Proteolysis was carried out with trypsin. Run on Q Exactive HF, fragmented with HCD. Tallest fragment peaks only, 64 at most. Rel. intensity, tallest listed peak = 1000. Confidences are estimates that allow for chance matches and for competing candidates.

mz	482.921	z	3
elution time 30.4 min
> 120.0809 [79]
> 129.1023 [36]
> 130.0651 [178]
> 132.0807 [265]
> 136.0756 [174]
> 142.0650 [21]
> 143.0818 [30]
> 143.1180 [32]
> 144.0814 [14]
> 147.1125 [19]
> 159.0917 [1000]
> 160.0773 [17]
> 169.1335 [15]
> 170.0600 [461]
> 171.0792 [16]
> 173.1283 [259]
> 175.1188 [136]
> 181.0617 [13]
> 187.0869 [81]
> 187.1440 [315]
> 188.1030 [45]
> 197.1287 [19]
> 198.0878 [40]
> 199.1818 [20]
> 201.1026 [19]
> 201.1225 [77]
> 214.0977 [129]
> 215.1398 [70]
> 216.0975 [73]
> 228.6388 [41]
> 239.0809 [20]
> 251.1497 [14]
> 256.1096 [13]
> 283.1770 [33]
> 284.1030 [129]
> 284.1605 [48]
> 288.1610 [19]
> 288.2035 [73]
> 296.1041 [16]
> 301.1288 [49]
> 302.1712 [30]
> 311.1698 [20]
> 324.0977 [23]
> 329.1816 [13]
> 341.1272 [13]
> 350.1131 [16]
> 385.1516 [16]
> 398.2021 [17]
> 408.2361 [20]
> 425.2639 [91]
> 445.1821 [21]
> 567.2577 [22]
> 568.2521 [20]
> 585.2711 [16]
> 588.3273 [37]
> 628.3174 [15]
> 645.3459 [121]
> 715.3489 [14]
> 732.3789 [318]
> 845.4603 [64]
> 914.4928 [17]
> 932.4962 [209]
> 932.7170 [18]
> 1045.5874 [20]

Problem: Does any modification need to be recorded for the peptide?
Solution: No reportable modification.

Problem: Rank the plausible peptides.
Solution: WNTISISGYHIR
How sure: 99%

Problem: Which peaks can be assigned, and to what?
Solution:
immonium Y	136.08
immonium W	159.09
IS-CO internal	173.13
y1	175.12
TI-CO internal	187.14
NT-CO internal	188.10
TI-H2O internal	197.13
NT-H2O internal	198.09
IS internal	201.12
TI internal	215.14
NT internal	216.10
HI internal	251.15
b2-NH3	284.10
TIS-H2O internal	284.16
y2	288.20
b2	301.13
TIS internal	302.17
NTI-H2O internal	311.17
NTI internal	329.18
b3-NH3	385.15
y3-NH3	408.24
y3	425.26
SGYH internal	445.18
b5-NH3	585.27
y4	588.33
y5-NH3	628.32
y5	645.35
y6-NH3	715.35
y6	732.38
y7	845.46
y8-H2O	914.49
y8	932.50
y9	1045.59